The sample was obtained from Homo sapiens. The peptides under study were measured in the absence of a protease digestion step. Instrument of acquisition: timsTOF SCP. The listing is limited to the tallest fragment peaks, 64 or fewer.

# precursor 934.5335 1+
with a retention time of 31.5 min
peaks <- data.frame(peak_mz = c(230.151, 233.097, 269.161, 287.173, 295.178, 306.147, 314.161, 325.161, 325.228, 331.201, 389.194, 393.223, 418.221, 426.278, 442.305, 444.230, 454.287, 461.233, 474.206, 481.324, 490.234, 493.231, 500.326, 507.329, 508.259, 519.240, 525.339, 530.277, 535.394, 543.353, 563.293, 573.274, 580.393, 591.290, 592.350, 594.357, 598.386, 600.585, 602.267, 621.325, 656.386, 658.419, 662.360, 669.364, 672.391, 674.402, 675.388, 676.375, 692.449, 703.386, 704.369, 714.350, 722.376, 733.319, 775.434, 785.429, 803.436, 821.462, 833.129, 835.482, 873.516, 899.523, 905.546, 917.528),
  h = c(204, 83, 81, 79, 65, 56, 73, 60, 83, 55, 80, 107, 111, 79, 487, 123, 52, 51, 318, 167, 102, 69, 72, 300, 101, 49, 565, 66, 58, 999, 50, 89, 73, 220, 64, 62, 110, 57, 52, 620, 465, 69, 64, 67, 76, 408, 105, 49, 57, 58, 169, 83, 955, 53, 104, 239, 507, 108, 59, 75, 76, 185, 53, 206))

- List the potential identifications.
    VITKTMEL - 99%

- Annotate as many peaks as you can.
  230.151 -> TK internal; 233.097 -> TM internal; 331.201 -> TKT internal; 442.305 -> b4+; 490.234 -> KTME internal; 493.231 -> y4+; 525.339 -> b5-H2O+; 543.353 -> b5+; 621.325 -> y5+; 656.386 -> b6-H2O+; 674.402 -> b6+; 704.369 -> y6-H2O+; 722.376 -> y6+; 775.434 -> a7+; 785.429 -> b7-H2O+; 803.436 -> b7+; 835.482 -> y7+; 917.528 -> precursor-NH3+

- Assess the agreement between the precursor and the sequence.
  The m/z calculates to 934.5278, so the error is +6.1 ppm.

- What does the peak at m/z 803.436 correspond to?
  What appears at m/z 803.436 is b7+, namely the first 7 residues (VITKTME), charge 1+.

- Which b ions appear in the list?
  b4, b5, b6 and b7.

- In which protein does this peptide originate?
  E3 SUMO-protein ligase RanBP2 (RANBP2, P49792), residues 2986 to 2993.